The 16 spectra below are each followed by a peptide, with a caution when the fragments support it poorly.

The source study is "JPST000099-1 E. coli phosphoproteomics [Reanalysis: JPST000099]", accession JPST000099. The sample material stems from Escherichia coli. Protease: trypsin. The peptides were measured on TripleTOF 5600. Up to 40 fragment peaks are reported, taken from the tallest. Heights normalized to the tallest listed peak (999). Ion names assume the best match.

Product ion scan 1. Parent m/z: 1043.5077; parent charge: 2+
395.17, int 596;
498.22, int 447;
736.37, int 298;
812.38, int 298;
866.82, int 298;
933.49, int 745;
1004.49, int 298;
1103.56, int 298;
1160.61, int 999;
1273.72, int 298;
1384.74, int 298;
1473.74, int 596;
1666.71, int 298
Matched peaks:
498.22  internal PAEAE
933.49  y9+
1160.61  y12+
1273.72  y13+
1384.74  y14-H2O+
Proposed peptide: EGEPAEAEIGVAVIDCGGTLR
Confidence: 55%

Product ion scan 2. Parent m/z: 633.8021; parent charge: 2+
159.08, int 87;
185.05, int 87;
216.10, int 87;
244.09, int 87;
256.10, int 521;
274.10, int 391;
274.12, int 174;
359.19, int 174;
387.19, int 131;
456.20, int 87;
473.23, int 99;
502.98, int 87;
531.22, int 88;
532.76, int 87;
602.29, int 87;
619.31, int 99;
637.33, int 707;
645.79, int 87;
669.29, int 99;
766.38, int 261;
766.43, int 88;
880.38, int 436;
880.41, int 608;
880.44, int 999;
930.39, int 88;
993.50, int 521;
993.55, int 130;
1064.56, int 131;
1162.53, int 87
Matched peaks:
159.08  internal SA
216.10  internal NT
244.09  internal NE
256.10  b3-H2O+
274.10  b3+
387.19  b4+
532.76  y10++
619.31  y6-H2O+
637.33  y6+
669.29  b7-H2O+
766.38  y7+
880.41  y8+
930.39  b9-H2O+
993.50  y9+
1064.56  y10+
Proposed peptide: DSAINEGFNTAK
Confidence: 90%

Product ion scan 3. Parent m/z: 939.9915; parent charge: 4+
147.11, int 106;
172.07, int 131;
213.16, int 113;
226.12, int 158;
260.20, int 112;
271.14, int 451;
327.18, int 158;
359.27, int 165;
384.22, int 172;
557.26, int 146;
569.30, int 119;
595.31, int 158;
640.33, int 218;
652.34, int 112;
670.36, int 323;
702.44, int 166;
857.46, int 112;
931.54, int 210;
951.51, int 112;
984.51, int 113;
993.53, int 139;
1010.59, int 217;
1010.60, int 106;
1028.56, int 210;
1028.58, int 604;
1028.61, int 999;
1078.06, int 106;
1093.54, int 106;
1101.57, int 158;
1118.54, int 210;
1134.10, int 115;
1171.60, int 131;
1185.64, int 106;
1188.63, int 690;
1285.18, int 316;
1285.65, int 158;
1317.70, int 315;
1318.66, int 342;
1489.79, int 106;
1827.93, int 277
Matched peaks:
147.11  y1+
172.07  b2+
213.16  internal VI
226.12  internal PAG
260.20  y2+
271.14  b3+
359.27  y3+
384.22  b4+
557.26  internal PTQTE
702.44  y6+
931.54  y8+
1010.59  y9-H2O+
1028.61  y9+
1134.10  b22++
1171.60  y10-NH3+
1188.63  y10+
1318.66  y24-H2O++
1827.93  y17+
Proposed peptide: GNVINLSLGFSHPVDHQLPAGITAEC[Carbamidomethyl]PTQTEIVLK as its M+1 isotope
Confidence: 50%
Lower-ranked matches: GNVIN[Deamidated]LSLGFSHPVDHQLPAGITAEC[Carbamidomethyl]PTQTEIVLK (20%); GNVINLSLGFSHPVDHQ[Deamidated]LPAGITAEC[Carbamidomethyl]PTQTEIVLK (5%)

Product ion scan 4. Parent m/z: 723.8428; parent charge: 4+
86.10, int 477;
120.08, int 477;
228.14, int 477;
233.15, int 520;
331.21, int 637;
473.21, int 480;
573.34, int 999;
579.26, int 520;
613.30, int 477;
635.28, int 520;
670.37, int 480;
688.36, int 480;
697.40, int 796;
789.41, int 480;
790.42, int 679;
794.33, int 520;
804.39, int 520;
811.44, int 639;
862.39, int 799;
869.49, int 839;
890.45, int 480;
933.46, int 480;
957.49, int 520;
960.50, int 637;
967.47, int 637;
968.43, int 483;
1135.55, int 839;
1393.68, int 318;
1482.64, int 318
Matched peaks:
86.10  immonium L/I
120.08  immonium F
331.21  y3+
573.34  y5+
697.40  b7+
789.41  y7+
790.42  y7+ iso1
811.44  b8+
933.46  y9+
1482.64  y14-NH3+
Proposed peptide: RALEGGINFFDTANSYSDGSSEEIVGR as its M+1 isotope
Confidence: 55%

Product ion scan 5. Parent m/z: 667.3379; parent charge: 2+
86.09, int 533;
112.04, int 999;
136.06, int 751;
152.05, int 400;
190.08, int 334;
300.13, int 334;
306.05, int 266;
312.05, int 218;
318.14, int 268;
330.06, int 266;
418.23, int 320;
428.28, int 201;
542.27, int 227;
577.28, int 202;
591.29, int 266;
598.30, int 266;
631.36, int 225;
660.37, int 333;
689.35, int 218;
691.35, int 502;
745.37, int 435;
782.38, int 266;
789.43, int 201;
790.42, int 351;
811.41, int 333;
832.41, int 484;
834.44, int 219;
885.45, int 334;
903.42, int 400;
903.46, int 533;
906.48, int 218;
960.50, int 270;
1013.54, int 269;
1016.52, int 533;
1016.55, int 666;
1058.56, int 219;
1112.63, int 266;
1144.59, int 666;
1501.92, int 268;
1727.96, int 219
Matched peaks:
318.14  y3+
598.30  b5+
745.37  b6+
832.41  b7+
1016.52  b9+
1144.59  b10+
Proposed peptide: DVFVHFSAIQGN
Confidence: 70%

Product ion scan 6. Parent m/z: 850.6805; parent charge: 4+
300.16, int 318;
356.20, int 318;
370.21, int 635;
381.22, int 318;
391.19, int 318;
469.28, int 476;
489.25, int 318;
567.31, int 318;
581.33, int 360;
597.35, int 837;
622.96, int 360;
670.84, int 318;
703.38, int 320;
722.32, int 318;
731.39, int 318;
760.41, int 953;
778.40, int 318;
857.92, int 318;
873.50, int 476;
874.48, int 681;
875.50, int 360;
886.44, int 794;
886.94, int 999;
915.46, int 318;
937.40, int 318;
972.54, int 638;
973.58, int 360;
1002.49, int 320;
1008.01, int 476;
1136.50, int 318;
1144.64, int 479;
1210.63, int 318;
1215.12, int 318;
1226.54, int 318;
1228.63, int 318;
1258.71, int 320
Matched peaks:
300.16  internal GLE
370.21  b3+
469.28  b4+
597.35  b5+
760.41  b6+
778.40  y8+
857.92  y17++
886.44  y18++
886.94  y18++ iso1
915.46  y9+
972.54  b8+
1228.63  y13+
Proposed peptide: [Carbamidomethyl]-IAQVQYLVDGLEEIGVVC[Carbamidomethyl]QQAGGHAAFVDAGK
Confidence: 40%

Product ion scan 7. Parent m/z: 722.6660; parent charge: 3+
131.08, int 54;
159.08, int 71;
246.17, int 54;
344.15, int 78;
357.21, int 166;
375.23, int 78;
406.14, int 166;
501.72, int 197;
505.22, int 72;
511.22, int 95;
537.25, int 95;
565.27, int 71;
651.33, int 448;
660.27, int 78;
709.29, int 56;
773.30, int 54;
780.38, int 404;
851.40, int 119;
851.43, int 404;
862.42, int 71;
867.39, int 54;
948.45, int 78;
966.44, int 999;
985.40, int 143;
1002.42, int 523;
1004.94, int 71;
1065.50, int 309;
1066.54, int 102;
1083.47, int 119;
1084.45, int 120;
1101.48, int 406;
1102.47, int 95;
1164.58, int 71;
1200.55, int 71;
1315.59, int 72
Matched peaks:
159.08  b2+
344.15  b4+
357.21  y3-H2O+
375.23  y3+
501.72  b10++
511.22  b6-H2O+
651.33  y5+
780.38  y6+
851.40  y7+
948.45  y8-H2O+
966.44  y8+
985.40  b10-NH3+
1002.42  b10+
1065.50  y9+
1083.47  b11-H2O+
1084.45  b11-NH3+
1101.48  b11+
1164.58  y10+
1200.55  b12+
1315.59  b13+
Proposed peptide: ASANNAKDDDVVDAEFEEVK
Confidence: 90%

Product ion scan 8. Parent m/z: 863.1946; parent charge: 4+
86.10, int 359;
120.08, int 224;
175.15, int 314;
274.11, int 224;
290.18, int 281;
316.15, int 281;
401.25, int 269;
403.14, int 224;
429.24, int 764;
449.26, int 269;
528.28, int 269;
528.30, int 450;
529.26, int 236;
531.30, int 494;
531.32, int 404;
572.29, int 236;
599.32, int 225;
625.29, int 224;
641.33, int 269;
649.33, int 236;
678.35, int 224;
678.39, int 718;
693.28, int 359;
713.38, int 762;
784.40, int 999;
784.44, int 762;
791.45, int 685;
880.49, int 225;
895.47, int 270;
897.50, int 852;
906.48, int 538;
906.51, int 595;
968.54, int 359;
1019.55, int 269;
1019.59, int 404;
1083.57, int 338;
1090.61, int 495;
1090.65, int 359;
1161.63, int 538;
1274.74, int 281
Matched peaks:
86.10  immonium L/I
120.08  immonium F
175.15  y1+
274.11  internal ADS
290.18  y2+
316.15  b3+
403.14  internal ADSE
429.24  b4+
528.30  b5+
531.32  y5+
678.39  y6+
713.38  b7+
791.45  y7+
880.49  b9-NH3+
897.50  b9+
906.48  y8+
968.54  b10+
1019.59  y9+
1083.57  b11+
1090.61  y10+
1161.63  y11+
1274.74  y12+
Proposed peptide: [Dimethyl]-GTEIVANAIADSEAFSIAGGGDTLAAIDLFGIADK[Dimethyl]
Confidence: 90%

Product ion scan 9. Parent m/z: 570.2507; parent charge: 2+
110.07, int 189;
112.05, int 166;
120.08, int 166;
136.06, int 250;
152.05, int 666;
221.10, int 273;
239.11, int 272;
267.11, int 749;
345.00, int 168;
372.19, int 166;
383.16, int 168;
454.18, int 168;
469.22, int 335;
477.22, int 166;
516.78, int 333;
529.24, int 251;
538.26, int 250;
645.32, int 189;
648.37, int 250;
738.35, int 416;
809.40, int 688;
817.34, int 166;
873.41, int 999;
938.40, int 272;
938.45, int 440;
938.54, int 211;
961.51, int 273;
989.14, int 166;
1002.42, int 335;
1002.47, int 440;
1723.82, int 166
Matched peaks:
110.07  immonium H
120.08  immonium F
239.11  a2+
267.11  b2+
469.22  y3+
738.35  y6-CH4SO+
873.41  y7+
1002.42  y8+
Proposed peptide: HEAGEFFM[Oxidation]R
Confidence: 30%

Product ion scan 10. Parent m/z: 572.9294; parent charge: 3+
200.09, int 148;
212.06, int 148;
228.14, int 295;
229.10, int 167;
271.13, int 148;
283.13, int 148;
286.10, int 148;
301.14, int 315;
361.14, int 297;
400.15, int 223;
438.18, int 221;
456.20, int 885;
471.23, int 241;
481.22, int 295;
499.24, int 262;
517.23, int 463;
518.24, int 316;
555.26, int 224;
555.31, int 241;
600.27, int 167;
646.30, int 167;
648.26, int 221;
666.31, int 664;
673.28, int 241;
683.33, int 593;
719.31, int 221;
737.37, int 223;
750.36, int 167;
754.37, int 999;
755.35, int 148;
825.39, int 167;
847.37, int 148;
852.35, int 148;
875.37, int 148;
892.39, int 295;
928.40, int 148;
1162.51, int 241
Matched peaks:
228.14  internal QV
229.10  internal NN
286.10  b3-H2O+
361.14  b4+
400.15  b5-H2O+
456.20  y3+
517.23  b6+
555.26  y4+
666.31  y5-NH3+
683.33  y5+
754.37  y6+
825.39  y7+
892.39  b9+
1162.51  b12+
Proposed peptide: SSEGGVFNNAAQVWNH
Confidence: 90%

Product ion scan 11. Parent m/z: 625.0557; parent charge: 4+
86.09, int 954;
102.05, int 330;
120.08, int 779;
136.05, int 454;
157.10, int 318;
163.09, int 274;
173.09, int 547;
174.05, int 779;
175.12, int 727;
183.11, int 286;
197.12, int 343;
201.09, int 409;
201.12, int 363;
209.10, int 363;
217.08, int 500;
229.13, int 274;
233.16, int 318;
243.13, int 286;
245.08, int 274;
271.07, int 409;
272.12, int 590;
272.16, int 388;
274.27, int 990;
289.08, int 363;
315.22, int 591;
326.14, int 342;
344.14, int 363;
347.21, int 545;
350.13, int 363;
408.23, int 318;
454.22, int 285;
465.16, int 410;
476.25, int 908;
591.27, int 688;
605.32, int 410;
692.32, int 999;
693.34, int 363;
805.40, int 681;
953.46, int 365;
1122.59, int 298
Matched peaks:
86.09  immonium L/I
120.08  immonium F
163.09  a1+
175.12  y1+
229.13  y2-NH3+
272.12  internal GVD
347.21  y3+
476.25  y4+
591.27  y5+
692.32  y6+
805.40  y7+
1122.59  y10+
Proposed peptide: W[Trp->Kynurenin]DEVGVDVVAEATGLFLTDETAR
Confidence: 35%

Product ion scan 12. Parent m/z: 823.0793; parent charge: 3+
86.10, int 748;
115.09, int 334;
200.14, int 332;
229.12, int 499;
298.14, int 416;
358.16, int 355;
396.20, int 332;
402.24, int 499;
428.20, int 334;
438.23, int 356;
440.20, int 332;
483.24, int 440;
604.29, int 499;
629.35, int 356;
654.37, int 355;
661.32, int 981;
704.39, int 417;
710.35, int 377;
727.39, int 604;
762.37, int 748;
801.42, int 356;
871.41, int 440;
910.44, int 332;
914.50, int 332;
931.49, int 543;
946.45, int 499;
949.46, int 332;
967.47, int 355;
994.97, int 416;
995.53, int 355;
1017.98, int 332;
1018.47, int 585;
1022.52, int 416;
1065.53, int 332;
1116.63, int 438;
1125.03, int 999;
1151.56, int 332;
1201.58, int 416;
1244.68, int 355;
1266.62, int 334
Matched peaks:
86.10  immonium L/I
115.09  a2+
358.16  internal DLE
604.29  y5+
661.32  y6+
762.37  y7+
910.44  y16-H2O++
967.47  y17-NH3++
1022.52  y9+
1151.56  y10+
1201.58  b12+
Proposed peptide: AAIDSGLVDMIDLELFTGDDQVK as its M+2 isotope
Confidence: 90%

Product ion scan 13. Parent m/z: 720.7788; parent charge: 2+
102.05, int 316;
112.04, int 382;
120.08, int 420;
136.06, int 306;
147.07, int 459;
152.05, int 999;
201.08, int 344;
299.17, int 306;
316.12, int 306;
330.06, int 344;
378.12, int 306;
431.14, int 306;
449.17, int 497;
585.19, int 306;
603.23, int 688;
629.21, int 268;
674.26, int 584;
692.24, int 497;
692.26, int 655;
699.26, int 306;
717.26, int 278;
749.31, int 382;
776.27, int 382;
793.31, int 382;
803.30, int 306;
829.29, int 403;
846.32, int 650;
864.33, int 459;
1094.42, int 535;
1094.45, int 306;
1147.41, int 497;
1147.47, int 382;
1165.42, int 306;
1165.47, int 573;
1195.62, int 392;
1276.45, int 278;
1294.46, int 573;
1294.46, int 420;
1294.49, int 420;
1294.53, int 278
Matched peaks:
449.17  b4+
692.26  b6+
776.27  b7-NH3+
793.31  b7+
846.32  b8-H2O+
864.33  b8+
1147.41  b11-H2O+
1165.42  b11+
1276.45  b12-H2O+
1294.46  b12+
Proposed peptide: DDFANETADDAEAG
Confidence: 80%

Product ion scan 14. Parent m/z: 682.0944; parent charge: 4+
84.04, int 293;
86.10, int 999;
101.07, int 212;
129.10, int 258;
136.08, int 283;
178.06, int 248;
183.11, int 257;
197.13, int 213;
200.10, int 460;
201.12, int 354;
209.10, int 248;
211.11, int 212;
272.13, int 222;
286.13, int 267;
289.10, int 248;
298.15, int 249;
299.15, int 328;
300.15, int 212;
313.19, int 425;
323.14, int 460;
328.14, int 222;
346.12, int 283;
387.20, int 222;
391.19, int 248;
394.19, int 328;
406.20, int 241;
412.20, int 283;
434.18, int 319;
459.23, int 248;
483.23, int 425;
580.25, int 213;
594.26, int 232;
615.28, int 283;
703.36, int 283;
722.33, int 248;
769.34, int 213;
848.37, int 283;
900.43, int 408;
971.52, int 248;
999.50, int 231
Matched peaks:
84.04  immonium E-H2O
86.10  immonium L/I
101.07  immonium Q
136.08  immonium Y
298.15  y3+
313.19  b3+
323.14  internal AGGH
483.23  y6+
594.26  y7-NH3+
722.33  y8-NH3+
Proposed peptide: IAQVQYLVDGLEEIGVVC[Carbamidomethyl]QQAGGHAA
Confidence: 45%

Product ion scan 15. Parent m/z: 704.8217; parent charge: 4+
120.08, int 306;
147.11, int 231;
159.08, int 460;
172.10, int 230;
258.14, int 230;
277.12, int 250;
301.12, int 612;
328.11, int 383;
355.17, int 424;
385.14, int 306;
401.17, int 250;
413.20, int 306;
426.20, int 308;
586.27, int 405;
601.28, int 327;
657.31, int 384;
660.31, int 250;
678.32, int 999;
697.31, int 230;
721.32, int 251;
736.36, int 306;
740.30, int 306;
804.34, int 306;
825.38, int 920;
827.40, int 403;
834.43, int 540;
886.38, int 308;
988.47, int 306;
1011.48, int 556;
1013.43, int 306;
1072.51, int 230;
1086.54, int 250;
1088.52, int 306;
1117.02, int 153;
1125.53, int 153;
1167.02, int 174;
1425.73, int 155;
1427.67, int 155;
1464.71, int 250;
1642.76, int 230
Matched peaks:
159.08  a2+
301.12  b4+
413.20  y6++
586.27  b6+
657.31  b7+
660.31  y5-H2O+
678.32  y5+
825.38  y6+
827.40  b9+
1011.48  b11-H2O+
Proposed peptide: DAGGWVALGSDSHTAFTMGEFEEC[Carbamidomethyl]LK as its M+1 isotope
Confidence: 60%

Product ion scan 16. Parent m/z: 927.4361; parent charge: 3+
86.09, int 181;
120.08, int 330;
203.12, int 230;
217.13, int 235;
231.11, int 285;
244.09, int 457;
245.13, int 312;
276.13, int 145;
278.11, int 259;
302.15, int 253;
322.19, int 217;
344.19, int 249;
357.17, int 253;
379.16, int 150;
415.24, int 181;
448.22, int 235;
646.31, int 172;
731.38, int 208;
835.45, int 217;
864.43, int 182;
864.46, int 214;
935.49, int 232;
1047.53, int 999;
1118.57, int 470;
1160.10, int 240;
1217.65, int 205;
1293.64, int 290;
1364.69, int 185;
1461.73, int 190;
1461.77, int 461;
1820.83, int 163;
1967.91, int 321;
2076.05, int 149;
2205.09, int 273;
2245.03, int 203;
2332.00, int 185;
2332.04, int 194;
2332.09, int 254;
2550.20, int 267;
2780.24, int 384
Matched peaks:
86.09  immonium L/I
120.08  immonium F
278.11  b2+
379.16  b3+
448.22  y3+
864.46  y7+
935.49  y8+
1293.64  y12+
1364.69  y13+
Proposed peptide: NYTPYEGDESFLAGATEATTTLWDK
Confidence: 90%